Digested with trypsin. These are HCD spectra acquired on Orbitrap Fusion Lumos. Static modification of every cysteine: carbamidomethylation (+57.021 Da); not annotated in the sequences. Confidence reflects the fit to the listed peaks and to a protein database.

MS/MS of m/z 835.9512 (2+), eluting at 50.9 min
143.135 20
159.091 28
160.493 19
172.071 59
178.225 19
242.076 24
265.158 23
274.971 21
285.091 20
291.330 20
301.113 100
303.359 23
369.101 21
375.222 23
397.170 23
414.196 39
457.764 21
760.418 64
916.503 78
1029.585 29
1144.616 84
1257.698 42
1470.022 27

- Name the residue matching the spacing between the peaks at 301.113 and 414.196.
  The spacing of 113.083 matches leucine or isoleucine (L/I), whose residue mass is 113.084.

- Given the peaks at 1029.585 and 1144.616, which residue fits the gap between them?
  Measured gap 115.031 versus residue mass 115.027: a match to aspartate (D).

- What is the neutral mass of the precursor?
  The neutral mass is 1669.888 Da, from (m/z − 1.00728) × 2.

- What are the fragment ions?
  172.071 [b2], 301.113 [b3], 375.222 [y3], 397.170 [b4-NH3], 414.196 [b4], 760.418 [y7], 916.503 [y9], 1029.585 [y10], 1144.616 [y11], 1257.698 [y12]

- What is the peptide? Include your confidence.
  NGEIIDLGVSQGLVEK 99%

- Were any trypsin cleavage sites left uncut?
  None were missed.

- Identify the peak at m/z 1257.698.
  For m/z 1257.698, the assignment is y12: the last 12 residues (IDLGVSQGLVEK), charge 1+.